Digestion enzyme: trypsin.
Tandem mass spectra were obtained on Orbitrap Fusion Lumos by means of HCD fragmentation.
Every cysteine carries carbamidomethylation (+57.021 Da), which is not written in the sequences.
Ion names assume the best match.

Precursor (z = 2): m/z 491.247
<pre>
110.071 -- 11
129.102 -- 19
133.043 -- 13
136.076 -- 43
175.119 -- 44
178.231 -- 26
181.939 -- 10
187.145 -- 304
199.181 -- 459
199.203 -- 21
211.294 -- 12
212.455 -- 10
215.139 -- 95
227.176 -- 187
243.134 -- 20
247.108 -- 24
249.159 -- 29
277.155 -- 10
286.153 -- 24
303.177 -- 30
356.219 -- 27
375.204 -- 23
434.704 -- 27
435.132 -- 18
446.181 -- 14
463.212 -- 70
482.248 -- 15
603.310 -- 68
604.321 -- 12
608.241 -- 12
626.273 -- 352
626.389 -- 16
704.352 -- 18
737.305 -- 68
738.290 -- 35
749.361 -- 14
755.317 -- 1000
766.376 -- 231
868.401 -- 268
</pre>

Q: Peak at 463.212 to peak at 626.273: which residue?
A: A residue mass of 163.063, that of tyrosine (Y), matches the observed gap of 163.061.

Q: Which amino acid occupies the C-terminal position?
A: R = arginine.

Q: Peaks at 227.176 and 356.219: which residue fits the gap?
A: Delta = 129.043; match: glutamate (E) (residue mass 129.043).

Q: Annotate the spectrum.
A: 133.043: imm(C(cam)); 136.076: imm(Y); 175.119: y1+; 199.181: a2+; 215.139: int(LE-CO); 227.176: b2+; 243.134: int(LE); 286.153: y2-NH3+; 303.177: y2+; 356.219: b3+; 434.704: y6++; 446.181: y3-NH3+; 463.212: y3+; 626.273: y4+; 737.305: y5-H2O+; 738.290: y5-NH3+; 755.317: y5+; 868.401: y6+

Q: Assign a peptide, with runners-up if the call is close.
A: LLEYCQR
Probability: 0.99
Could also be: nothing close

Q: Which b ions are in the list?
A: b2 and b3.

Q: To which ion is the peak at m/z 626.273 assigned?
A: Ion y4+ is the peak at m/z 626.273: the last 4 residues (YCQR), charge 1+.